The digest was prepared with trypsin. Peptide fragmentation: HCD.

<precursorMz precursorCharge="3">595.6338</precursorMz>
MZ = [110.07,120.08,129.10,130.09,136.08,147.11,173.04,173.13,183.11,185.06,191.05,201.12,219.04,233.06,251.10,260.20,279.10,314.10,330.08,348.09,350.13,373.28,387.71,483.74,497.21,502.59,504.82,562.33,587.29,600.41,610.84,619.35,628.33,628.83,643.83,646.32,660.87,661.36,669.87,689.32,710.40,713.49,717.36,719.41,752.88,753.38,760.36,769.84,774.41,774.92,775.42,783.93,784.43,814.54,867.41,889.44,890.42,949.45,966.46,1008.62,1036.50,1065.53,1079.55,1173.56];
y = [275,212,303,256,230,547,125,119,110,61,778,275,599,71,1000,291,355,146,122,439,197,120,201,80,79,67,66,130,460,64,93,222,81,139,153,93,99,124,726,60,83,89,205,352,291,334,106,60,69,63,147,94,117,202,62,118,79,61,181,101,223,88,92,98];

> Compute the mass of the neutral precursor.
Using (m/z − 1.00728) × 3, the mass is 1783.880 Da.

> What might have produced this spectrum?
DCEVTNDGHTIQVILK
Assignment confidence: firm

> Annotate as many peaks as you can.
110.07 is imm H | 129.10 is y1-H2O | 130.09 is y1-NH3 | 147.11 is y1 | 173.13 is int VT-CO | 183.11 is int VT-H2O | 191.05 is a2 | 201.12 is int VT | 219.04 is b2 | 233.06 is int CE | 260.20 is y2 | 330.08 is b3-H2O | 348.09 is b3 | 373.28 is y3 | 504.82 is y9 2+ | 562.33 is y10 2+ | 610.84 is y11-NH3 2+ | 619.35 is y11 2+ | 660.87 is y12-H2O 2+ | 661.36 is y12-NH3 2+ | 669.87 is y12 2+ | 710.40 is y13-H2O 2+ | 713.49 is y6 | 719.41 is y13 2+ | 774.92 is y14-H2O 2+ | 775.42 is y14-NH3 2+ | 783.93 is y14 2+ | 784.43 is y14 2+ 13C | 814.54 is y7 | 1008.62 is y9

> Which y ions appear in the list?
y1, y2, y3, y6, y7, y9, y10, y11, y12, y13 and y14.